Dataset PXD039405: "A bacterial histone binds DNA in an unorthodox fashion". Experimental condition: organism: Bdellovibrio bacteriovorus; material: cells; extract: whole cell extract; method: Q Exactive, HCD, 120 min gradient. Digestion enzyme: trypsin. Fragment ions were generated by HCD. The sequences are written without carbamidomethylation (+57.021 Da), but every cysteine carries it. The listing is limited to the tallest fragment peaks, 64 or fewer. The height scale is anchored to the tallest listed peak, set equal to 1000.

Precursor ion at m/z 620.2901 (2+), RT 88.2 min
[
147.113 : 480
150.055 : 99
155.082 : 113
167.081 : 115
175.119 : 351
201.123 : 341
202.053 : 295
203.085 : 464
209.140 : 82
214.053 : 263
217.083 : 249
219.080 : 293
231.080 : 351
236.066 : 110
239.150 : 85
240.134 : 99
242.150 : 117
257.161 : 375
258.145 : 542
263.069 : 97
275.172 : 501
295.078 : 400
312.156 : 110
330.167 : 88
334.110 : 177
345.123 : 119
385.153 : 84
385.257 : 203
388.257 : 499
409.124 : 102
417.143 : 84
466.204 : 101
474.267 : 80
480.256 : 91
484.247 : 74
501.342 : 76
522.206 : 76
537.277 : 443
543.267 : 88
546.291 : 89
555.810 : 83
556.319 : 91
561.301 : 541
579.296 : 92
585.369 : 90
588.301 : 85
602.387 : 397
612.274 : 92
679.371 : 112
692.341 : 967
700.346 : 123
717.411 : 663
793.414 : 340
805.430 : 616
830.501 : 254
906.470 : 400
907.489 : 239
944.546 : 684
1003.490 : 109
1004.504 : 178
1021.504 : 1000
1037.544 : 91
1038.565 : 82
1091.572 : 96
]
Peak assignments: 1021.504 -> y9 | 692.341 -> y6 | 805.430 -> y7 | 258.145 -> int SLG | 561.301 -> y5 | 906.470 -> y8 | 175.119 -> y1 | 219.080 -> b2 | 334.110 -> b3 | 155.082 -> b2-64 | 312.156 -> int DTL-18 | 1003.490 -> y9-18 | 240.134 -> int SLG-18 | 330.167 -> int DTL | 417.143 -> b4-18 | 474.267 -> y4
Putative peptide: AM[+15.9949]DTLMSLGER
Posterior probability: 0.99
Lower-ranked matches: none
Elemental formula: C49H86N14O19S2 | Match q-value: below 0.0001 | Precursor neutral mass: 1238.566 Da | Order taken from the database: A1-M2, L8-E10